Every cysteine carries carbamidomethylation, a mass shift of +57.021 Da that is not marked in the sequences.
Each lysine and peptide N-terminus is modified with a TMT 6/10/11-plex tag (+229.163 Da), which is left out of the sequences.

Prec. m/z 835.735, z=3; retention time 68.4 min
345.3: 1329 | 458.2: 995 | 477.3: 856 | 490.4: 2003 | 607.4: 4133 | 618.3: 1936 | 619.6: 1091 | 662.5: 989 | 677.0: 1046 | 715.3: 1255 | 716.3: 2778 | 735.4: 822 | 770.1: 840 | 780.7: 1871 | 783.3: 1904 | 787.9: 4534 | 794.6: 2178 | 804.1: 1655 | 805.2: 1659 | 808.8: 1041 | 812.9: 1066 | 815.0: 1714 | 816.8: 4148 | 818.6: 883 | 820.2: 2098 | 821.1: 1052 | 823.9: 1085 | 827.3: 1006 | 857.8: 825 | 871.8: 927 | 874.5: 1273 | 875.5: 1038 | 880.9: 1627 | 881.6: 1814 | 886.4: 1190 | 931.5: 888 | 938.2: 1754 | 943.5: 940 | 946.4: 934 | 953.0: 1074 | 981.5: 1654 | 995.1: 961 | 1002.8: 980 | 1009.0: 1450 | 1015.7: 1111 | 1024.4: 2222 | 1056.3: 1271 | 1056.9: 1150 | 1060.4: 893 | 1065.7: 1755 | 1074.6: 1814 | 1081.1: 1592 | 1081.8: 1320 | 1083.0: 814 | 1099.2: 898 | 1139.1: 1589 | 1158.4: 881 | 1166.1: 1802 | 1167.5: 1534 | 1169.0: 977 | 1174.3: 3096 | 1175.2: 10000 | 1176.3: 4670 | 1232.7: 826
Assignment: DLSSLEAMSEMEAGSPENK with a sodium ion in place of a proton (+21.982 Da); the site is not settled 90%
Taxon: Mus musculus; Measured neutral mass: 2504.183 Da
Peak assignments: y2 at 490.4; y3 at 619.6; y4 at 716.3; y7 at 931.5; y9++ at 607.4; y11++ at 715.3; y13++ at 816.8; y14++ at 880.9; y17++ at 1024.4; y18++ at 1081.1; b1 at 345.3; b2 at 458.2; b6 at 874.5; b12++ at 787.9; b18++ at 1065.7

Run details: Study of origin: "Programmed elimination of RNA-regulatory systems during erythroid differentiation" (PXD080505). The study covers Homo sapiens and Mus musculus. Recorded for this sample: material: sorted blood reticulocytes; method: TMT multiplexed, SPS-MS3 with FAIMS; fraction: BPRP fraction 10. Digestion was done with trypsin. MS/MS fragmentation: CID. The fragment scans are low resolution (about ±0.5 m/z).